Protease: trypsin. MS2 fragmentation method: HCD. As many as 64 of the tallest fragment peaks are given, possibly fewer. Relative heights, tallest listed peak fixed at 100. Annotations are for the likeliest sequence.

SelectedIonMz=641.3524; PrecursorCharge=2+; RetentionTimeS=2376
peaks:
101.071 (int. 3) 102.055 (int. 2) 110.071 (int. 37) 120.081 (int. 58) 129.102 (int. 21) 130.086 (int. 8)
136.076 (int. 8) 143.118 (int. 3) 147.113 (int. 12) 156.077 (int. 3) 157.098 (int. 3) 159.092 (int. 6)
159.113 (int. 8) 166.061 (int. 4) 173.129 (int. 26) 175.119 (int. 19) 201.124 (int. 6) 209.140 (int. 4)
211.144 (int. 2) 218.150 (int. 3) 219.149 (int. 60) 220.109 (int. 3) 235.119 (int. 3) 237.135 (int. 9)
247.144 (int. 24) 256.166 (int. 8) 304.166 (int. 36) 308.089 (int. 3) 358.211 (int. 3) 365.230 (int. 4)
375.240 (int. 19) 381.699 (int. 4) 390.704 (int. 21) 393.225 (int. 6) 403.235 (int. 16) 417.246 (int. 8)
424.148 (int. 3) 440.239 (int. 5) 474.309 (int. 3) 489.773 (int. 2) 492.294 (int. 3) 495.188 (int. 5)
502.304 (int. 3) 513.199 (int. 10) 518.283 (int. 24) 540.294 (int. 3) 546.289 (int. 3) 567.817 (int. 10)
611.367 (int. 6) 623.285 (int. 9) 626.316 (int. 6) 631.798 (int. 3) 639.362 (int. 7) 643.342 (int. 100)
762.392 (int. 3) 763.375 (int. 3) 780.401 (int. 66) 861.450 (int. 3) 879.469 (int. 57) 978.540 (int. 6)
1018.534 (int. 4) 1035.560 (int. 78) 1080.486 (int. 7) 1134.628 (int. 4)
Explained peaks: {"y1 +R": 175.12, "y3 +LE": 417.25, "y4 +E": 546.29, "y5 +P": 643.34, "y6 +H": 780.40, "y6++": 390.70, "y7 +V": 879.47, "y7++": 440.24, "y9 +GV": 1035.56, "y9++": 518.28, "y10 +V": 1134.63, "y10++": 567.82, "b2 +FV": 247.14, "b3 +G": 304.17, "b4 +V": 403.24, "b5 +V": 502.30, "b6 +H": 639.36, "b9 +PEL": 978.54, "b9++": 489.77, "y5-NH3": 626.32, "y6-H2O": 762.39, "y6-NH3": 763.38, "y6-H2O++": 381.70, "y9-NH3": 1018.53, "a2": 219.15, "a4": 375.24, "a5": 474.31, "a6": 611.37, "int VG-CO": 129.10, "int VG": 157.10, "int VH-CO": 209.14, "int HP": 235.12, "int VH": 237.14, "int VGV": 256.17, "int GVVH": 393.23, "imm E": 102.06, "imm H": 110.07, "imm F": 120.08}
Candidates, best first: {"FVGVVHPELER": 0.99}
Modifications: none | Chemical formula: C59H92N16O16 | Calculated monoisotopic mass: 1280.6877 Da | Precursor neutral mass: 1280.690 Da